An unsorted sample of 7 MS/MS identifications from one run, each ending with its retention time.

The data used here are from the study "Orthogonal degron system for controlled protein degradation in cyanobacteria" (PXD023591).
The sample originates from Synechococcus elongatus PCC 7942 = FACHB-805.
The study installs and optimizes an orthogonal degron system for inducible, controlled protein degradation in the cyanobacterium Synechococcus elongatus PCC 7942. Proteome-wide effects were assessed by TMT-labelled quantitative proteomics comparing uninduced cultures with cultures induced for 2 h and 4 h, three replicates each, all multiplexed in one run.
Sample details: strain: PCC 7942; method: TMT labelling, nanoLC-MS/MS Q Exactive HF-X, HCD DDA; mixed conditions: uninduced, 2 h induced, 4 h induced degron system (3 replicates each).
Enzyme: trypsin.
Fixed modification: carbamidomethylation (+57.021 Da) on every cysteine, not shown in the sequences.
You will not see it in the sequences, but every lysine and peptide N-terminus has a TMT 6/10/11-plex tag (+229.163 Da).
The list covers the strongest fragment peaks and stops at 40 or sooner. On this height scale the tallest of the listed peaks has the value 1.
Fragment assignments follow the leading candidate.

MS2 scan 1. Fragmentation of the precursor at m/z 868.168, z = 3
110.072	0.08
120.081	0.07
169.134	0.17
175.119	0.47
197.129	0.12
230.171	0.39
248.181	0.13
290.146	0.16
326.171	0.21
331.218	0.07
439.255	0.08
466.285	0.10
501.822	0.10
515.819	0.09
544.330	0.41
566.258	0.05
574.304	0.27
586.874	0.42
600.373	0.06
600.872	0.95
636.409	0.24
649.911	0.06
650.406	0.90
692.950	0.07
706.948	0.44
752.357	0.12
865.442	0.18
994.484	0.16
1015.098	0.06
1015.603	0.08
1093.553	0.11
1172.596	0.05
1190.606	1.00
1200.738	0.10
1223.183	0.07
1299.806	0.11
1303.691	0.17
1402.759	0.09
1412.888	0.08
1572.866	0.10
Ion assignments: 175.119 y1 | 290.146 y2 | 566.258 y4 | 752.357 y6 | 865.442 y7 | 994.484 y8 | 1093.553 y9 | 1190.606 y10 | 1303.691 y11 | 1402.759 y12 | 1572.866 y14 | 1015.098 y16++ | 331.218 b1 | 574.304 b3 | 466.285 b4++ | 515.819 b5++ | 544.330 b6++ | 1200.738 b7 | 600.872 b7++ | 1299.806 b8 | 650.406 b8++ | 1412.888 b9 | 706.948 b9++ | 1172.596 y10-H2O | 169.134 int(PV-CO) | 197.129 int(PV) | 326.171 int(PVE) | 439.255 int(IPVE) | 120.081 F immonium | 230.171 cleaved tag | 1015.603 y16++ isotope
Match: TQDKVGLVIPVEISVFEDR
Estimated confidence: almost certain
Elution time: 84.4 minutes

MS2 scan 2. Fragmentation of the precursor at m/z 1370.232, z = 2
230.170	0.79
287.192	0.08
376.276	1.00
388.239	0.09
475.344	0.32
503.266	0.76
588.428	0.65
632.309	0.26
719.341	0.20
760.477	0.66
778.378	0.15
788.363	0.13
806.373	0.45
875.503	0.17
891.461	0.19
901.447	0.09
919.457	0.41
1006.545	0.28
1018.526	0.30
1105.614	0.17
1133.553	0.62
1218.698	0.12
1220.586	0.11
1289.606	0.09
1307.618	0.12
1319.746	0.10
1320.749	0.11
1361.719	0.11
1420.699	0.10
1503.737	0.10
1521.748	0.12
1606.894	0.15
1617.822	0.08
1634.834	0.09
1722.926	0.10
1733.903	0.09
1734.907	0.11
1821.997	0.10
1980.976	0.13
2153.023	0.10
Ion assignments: 376.276 y1 | 475.344 y2 | 588.428 y3 | 760.477 y5 | 875.503 y6 | 1006.545 y7 | 1105.614 y8 | 1218.698 y9 | 1319.746 y10 | 1606.894 y13 | 287.192 b1 | 388.239 b2 | 503.266 b3 | 632.309 b4 | 719.341 b5 | 806.373 b6 | 919.457 b7 | 1018.526 b8 | 1133.553 b9 | 1220.586 b10 | 1307.618 b11 | 1420.699 b12 | 1521.748 b13 | 1634.834 b14 | 1733.903 b15 | 788.363 b6-H2O | 901.447 b7-H2O | 1289.606 b11-H2O | 1503.737 b13-H2O | 778.378 a6 | 891.461 a7 | 1361.719 precursor-NH3++ | 230.170 cleaved tag | 1320.749 y10 isotope | 1734.907 b15 isotope
Match: GTDESSIVDSSLTLVMDGDLVK
Estimated confidence: almost certain
Elution time: 102.4 minutes

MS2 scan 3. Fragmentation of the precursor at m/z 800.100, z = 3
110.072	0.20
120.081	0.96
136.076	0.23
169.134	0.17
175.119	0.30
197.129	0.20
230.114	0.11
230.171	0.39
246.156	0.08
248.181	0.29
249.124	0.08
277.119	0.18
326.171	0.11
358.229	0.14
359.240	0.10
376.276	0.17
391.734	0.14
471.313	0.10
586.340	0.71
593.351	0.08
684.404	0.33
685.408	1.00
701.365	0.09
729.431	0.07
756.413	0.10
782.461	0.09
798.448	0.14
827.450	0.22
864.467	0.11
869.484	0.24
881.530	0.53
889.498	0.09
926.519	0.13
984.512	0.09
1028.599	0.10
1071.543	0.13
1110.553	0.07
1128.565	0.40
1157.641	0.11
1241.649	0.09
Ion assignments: 175.119 y1 | 246.156 y2 | 359.240 y3 | 684.404 y6 | 798.448 y7 | 869.484 y8 | 984.512 y9 | 1071.543 y10 | 1128.565 y11 | 1241.649 y12 | 358.229 b1 | 471.313 b2 | 586.340 b3 | 685.408 b4 | 782.461 b5 | 881.530 b6 | 1028.599 b7 | 1157.641 b8 | 1110.553 y11-H2O | 169.134 int(VP-CO) | 197.129 int(VP) | 249.124 int(FE-CO) | 277.119 int(FE) | 326.171 int(PVE) | 120.081 F immonium | 230.171 cleaved tag
Match: QIDVPVFELGSDANPVEIAR
Estimated confidence: almost certain
Elution time: 89.3 minutes

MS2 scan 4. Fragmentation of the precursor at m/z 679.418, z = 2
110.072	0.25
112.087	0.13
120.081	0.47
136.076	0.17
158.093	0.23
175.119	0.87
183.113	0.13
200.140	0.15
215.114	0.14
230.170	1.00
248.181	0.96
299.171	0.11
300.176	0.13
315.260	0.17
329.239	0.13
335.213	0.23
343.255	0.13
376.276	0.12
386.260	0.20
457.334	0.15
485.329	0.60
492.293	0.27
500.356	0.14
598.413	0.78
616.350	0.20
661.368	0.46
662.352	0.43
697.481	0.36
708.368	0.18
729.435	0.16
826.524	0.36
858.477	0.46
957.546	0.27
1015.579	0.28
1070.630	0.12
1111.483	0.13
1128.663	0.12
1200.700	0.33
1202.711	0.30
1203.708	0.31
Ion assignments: 175.119 y1 | 500.356 y4 | 1015.579 y9 | 343.255 b1 | 616.350 b4 | 729.435 b5 | 858.477 b6 | 957.546 b7 | 1070.630 b8 | 158.093 y1-NH3 | 315.260 a1 | 112.087 R-NH3 immonium | 230.170 cleaved tag
Match: IGSELEVLLR
Estimated confidence: almost certain
Elution time: 80.7 minutes

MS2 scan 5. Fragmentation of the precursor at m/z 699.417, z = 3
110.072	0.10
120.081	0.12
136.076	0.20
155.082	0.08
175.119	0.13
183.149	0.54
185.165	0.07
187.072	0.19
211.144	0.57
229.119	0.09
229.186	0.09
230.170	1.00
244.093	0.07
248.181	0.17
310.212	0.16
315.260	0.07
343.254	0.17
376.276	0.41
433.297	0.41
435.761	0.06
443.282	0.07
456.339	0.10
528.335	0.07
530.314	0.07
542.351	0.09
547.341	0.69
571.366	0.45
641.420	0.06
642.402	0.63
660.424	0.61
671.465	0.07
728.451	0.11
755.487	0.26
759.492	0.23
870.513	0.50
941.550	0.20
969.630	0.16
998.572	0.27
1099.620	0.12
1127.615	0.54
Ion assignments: 376.276 y1 | 433.297 y2 | 547.341 y3 | 660.424 y4 | 759.492 y5 | 969.630 y7 | 343.254 b1 | 456.339 b2 | 571.366 b3 | 642.402 b4 | 755.487 b5 | 870.513 b6 | 941.550 b7 | 998.572 b8 | 1127.615 b9 | 530.314 y3-NH3 | 315.260 a1 | 1099.620 a9 | 183.149 int(PL-CO) | 187.072 int(DA) | 211.144 int(PL) | 229.119 int(LD) | 244.093 int(DAG) | 310.212 int(PLV) | 230.170 cleaved tag
Match: LLDAIDAGEPLVLNGK
Estimated confidence: almost certain
Elution time: 89.8 minutes

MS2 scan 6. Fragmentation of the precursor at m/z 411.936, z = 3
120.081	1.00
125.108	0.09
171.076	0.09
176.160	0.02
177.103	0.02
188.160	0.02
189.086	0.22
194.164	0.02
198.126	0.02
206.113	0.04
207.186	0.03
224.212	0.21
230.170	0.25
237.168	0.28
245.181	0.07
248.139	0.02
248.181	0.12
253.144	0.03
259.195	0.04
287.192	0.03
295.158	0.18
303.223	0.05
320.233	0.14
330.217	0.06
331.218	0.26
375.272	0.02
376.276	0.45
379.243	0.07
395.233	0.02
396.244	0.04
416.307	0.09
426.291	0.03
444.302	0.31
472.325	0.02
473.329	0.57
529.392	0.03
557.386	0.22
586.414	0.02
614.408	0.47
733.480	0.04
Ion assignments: 376.276 y1 | 473.329 y2 | 237.168 y2++ | 331.218 b1 | 444.302 b2 | 557.386 b3 | 614.408 b4 | 426.291 b2-H2O | 303.223 a1 | 416.307 a2 | 529.392 a3 | 586.414 a4 | 120.081 F immonium | 230.170 cleaved tag
Match: TILGFPK
Estimated confidence: almost certain
Elution time: 64.2 minutes

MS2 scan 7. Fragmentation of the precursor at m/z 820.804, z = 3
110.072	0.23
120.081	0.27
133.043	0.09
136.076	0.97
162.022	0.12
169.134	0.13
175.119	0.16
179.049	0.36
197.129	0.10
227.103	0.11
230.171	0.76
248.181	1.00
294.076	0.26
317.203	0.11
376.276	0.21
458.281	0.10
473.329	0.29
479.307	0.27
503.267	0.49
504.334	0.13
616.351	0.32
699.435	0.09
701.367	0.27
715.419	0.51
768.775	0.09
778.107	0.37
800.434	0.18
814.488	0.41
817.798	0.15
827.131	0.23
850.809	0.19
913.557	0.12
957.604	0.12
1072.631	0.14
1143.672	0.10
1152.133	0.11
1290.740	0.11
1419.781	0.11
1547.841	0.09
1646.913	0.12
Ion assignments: 376.276 y1 | 473.329 y2 | 957.604 y6 | 479.307 y6++ | 1072.631 y7 | 1143.672 y8 | 1290.740 y9 | 1419.781 y10 | 1547.841 y11 | 1646.913 y12 | 317.203 b1 | 503.267 b3 | 616.351 b4 | 715.419 b5 | 814.488 b6 | 913.557 b7 | 699.435 y4-NH3 | 120.081 F immonium | 230.171 cleaved tag
Match: SADLVVVQEFADQISRPK
Estimated confidence: almost certain
Elution time: 80.8 minutes